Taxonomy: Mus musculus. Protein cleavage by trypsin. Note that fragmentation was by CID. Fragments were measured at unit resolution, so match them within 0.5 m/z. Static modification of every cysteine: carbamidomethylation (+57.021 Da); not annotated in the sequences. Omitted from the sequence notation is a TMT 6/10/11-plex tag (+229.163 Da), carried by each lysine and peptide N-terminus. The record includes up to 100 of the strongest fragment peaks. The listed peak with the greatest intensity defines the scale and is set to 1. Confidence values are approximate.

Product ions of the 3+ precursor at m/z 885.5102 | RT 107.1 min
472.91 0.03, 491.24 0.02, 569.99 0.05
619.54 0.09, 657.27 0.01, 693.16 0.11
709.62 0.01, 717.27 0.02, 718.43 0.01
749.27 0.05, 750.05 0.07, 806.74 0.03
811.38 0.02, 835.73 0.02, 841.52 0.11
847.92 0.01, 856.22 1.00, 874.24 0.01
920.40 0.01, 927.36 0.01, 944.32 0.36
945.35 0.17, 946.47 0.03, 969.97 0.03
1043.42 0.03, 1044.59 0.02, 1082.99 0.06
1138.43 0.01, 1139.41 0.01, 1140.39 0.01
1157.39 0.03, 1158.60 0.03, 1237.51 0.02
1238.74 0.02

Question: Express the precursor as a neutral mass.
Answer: First m/z − 1.00728, then × 3: 2653.509 Da.

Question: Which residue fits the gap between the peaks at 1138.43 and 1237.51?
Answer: Gap of 99.08 observed, consistent with residue mass 99.07 for valine (V).

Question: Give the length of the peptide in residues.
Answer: Its length is 20 residues.

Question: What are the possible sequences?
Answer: NLISPDLGVVFLNVPENLKD, probability 0.99

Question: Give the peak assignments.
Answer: 491.24: y2, 944.32: y6, 1043.42: y7, 1157.39: y8, 1138.43: b9, 1237.51: b10, 619.54: b10²⁺, 693.16: b11²⁺, 749.27: b12²⁺, 806.74: b13²⁺, 856.22: b14²⁺, 945.35: y6 M+1, 1044.59: y7 M+1

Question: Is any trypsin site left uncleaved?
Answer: Cleavage was missed after K19, for a total of 1.

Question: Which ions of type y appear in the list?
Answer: y2, y6, y7 and y8.

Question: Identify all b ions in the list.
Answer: b9, b10, b11, b12, b13 and b14.